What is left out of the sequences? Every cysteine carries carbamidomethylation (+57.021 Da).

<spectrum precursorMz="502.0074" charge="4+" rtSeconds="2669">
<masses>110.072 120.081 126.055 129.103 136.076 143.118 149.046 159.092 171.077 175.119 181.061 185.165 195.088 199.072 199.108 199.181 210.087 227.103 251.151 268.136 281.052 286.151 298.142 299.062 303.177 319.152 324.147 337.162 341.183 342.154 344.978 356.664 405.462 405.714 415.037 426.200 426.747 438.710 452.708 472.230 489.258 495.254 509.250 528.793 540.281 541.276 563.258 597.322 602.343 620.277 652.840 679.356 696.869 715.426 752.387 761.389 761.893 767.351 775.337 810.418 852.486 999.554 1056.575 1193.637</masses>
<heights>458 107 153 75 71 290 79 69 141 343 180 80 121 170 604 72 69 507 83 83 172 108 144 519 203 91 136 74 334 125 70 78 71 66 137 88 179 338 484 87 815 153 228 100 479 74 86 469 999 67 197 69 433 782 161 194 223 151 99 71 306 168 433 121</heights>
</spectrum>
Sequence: ESGLPEAQHGFHLLWQR
Match confidence: 0.99
Mods: none
Elemental formula: C91H133N27O25
Intensity explained: 66%
Bonds covered: 12 of 16
From protein: KICSTOR complex protein kaptin (KPTN, Q9Y664)
Species: Homo sapiens
Order not shown by the fragments: E1-L4, A7-Q8
Interpreted peaks: y4+ (602.343), y3+ (489.258), y5+ (715.426), internal PE-CO (199.108), internal PE (227.103), y13+++ (540.281), y9++ (597.322), imm(H) (110.072), y11++ (696.869), y8+ (1056.575), y1+ (175.119), y6+ (852.486), y12++ M+1 (761.893), y2+ (303.177), y10-NH3++ (652.840), y12++ (761.389), y6++ (426.747), b2-H2O+ (199.072), y7+ (999.554), y12-H2O++ (752.387), internal PEA (298.142), y9+ (1193.637), internal HG (195.088), y2-NH3+ (286.151), imm(F) (120.081), y8++ (528.793), internal PEAQ (426.200), y3-NH3+ (472.230), internal PEAQH (563.258), internal HL (251.151), internal AQH (337.162), imm(W) (159.092), internal PEAQHG (620.277)

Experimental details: Derived from Homo sapiens. Precursors were fragmented using HCD.